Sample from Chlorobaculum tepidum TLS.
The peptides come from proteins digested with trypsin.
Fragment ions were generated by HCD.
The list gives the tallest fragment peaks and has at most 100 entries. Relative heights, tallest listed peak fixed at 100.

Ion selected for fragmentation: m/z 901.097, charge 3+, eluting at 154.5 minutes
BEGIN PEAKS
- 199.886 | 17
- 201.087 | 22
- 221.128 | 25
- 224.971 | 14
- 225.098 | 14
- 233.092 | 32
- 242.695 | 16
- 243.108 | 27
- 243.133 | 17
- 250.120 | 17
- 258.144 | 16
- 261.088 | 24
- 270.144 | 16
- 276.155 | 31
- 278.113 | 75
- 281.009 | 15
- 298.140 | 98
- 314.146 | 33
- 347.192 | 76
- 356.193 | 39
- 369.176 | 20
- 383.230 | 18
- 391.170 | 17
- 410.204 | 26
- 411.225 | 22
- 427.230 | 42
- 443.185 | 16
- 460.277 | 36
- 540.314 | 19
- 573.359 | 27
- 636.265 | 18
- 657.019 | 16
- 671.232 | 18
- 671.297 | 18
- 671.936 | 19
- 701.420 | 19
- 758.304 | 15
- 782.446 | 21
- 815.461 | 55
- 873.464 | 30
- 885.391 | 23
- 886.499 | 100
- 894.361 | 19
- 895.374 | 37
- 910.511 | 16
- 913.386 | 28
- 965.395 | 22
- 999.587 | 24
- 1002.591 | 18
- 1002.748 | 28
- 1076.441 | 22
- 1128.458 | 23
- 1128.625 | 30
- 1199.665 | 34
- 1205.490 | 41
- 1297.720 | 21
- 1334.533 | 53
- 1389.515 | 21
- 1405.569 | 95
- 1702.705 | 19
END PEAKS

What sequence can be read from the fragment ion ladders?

Since the precursor at m/z 901.097 has charge 3+, its neutral mass is 2700.269 Da.

y series, read from the C-terminus, beginning at water plus a proton (19.018):
y2 276.155: +257.137 = a gap that fits E + K, or R + T (order open)
y3 347.192: +71.037 = A
y4 460.277: +113.085 = L/I
y5 573.359: +113.082 = L/I
y6 701.420: +128.061 = Q
y7 815.461: +114.041 = N
y8 886.499: +71.038 = A
y9 999.587: +113.088 = L/I
y10 1128.625: +129.038 = E
y11 1199.665: +71.040 = A
Subtract the last y ion from the whole peptide (MH+): 1501.61 = a stretch of undetermined residues

The b series is read from the N-terminus and starts from a proton (1.007):
b2 278.113: +277.106 = a gap that fits N + Y (order open)
b(n) 913.386: +635.273 = a stretch of undetermined residues
b(n) 1076.441: +163.055 = Y
b(n) 1205.490: +129.049 = E
b(n) 1334.533: +129.043 = E
b(n) 1405.569: +71.036 = A
b(n) 1702.705: +297.136 = a stretch of undetermined residues

Across the two ladders, b 1405.569 to the complement of y 1199.665: 97.05 = P

Reading, N- to C-terminus: (277.106 Da)(635.273 Da)YEEAPAELANQLLA(257.137 Da) (unresolved stretches are given as masses). Read L as L or I.

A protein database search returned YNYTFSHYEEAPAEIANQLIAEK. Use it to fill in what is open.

277.106 = YN (calculated 277.106)
635.273 = YTFSH (calculated 635.270)
257.137 = EK (calculated 257.138)
Its calculated mass is 2700.271 Da, and the precursor gives 2700.269.

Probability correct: 0.99
Assigned peaks: 886.499 y8, 298.140 int EAP, 1405.569 b11, 347.192 y3, 278.113 b2, 815.461 y7, 1334.533 b10, 427.230 int IANQ, 1205.490 b9, 356.193 int NQL, 895.374 b7-18, 460.277 y4, 1199.665 y11, 314.146 int ANQ, 276.155 y2, 1128.625 y10, 913.386 b7, 573.359 y5, 243.108 int NQ, 261.088 b2-17, 999.587 y9, 885.391 a7, 411.225 int PAEI, 1076.441 b8, 201.087 int EA, 369.176 int EAPA, 701.420 y6, 1702.705 b14, 243.133 int EI, 250.120 a2, 258.144 y2-18, 225.098 int SH